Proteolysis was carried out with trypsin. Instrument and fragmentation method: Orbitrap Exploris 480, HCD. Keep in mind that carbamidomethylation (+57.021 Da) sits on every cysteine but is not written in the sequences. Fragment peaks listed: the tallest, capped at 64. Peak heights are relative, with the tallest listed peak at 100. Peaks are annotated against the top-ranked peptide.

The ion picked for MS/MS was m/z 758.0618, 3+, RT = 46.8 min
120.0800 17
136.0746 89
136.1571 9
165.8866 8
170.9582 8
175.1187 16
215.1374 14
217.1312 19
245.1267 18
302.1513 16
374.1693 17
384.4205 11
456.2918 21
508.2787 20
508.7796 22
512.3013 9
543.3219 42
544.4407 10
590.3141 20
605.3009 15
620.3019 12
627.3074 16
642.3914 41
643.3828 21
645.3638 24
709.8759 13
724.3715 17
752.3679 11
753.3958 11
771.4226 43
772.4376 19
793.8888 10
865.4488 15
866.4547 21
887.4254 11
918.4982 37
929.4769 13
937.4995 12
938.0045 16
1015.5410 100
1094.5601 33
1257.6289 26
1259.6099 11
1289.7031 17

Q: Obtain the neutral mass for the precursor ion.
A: 2271.164 Da, the result of (m/z minus 1.00728) times 3.

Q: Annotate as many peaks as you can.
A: 175.12 (y1+), 456.29 (y4+), 543.32 (y5+), 642.39 (y6+), 771.42 (y7+), 918.50 (y8+), 1015.54 (y9+), 508.28 (y9++), 605.30 (b5+), 752.37 (b6+), 865.45 (b7+), 1094.56 (b9+), 1257.63 (b10+), 620.30 (b10-H2O++), 215.14 (a2+), 724.37 (a6+), 217.13 (PF-CO internal), 245.13 (PF internal), 374.17 (PFE internal), 120.08 (imm. F), 136.07 (imm. Y), 508.78 (y9++ iso1)

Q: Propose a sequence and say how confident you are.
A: LEQPHFITQYPFEVSPLAR
Confidence: 99%

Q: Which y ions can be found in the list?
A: y1, y4, y5, y6, y7, y8 and y9.

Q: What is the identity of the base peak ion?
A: The signal at m/z 1015.5410 is annotated y9+: the last 9 residues (PFEVSPLAR), charge 1+.

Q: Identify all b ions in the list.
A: b5, b6, b7, b9 and b10.